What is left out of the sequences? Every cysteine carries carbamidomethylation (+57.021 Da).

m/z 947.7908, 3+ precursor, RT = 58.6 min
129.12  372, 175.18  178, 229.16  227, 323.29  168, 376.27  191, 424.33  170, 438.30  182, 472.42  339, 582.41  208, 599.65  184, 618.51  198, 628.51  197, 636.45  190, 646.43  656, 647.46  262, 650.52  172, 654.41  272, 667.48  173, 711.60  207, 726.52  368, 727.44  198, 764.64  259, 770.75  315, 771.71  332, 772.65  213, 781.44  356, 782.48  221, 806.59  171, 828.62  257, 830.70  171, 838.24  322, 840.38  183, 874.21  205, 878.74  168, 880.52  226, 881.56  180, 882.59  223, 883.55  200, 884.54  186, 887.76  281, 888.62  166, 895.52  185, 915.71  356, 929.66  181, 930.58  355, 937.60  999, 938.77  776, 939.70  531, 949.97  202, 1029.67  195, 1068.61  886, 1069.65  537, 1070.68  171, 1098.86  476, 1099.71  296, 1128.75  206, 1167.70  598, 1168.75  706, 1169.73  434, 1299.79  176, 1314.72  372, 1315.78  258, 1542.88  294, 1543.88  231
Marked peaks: y3 = 438.30; y5 = 667.48; y6 = 781.44; y7 = 880.52; y8 = 937.60; y9 = 1068.61; y10 = 1167.70; y11 = 1314.72; y13 = 1542.88; y13^2+ = 771.71; y19^2+ = 1098.86; b6 = 646.43; b12 = 1299.79; b12^2+ = 650.52; b14^2+ = 764.64; b15^2+ = 838.24; b16^2+ = 887.76; y1-H2O = 129.12; b6-H2O = 628.51; b7-NH3 = 726.52; b16-H2O^2+ = 878.74; a6 = 618.51; b6 isotope = 647.46; b7-NH3 isotope = 727.44; y6 isotope = 782.48; y9 isotope = 1069.65; y11 isotope = 1315.78; y13 isotope = 1543.88
Best hit: KVIM[+15.9949]SAPPKDDTPMFVMGVNNDQYK
Probability correct: 99%
Formula: C124H197N31O39S3
Precursor mass error: -1.5 ppm
Protein: Glyceraldehyde-3-phosphate dehydrogenase (GAPDH1, A0A125YJ40)
Location: 266-290
Taxon: Toxoplasma gondii

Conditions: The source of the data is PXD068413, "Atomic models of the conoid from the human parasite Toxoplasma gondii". Material from Toxoplasma gondii was analysed. Peptides were generated by digestion with trypsin. MS used: Orbitrap Eclipse. Low-resolution MS/MS; allow 0.5 m/z on fragment masses.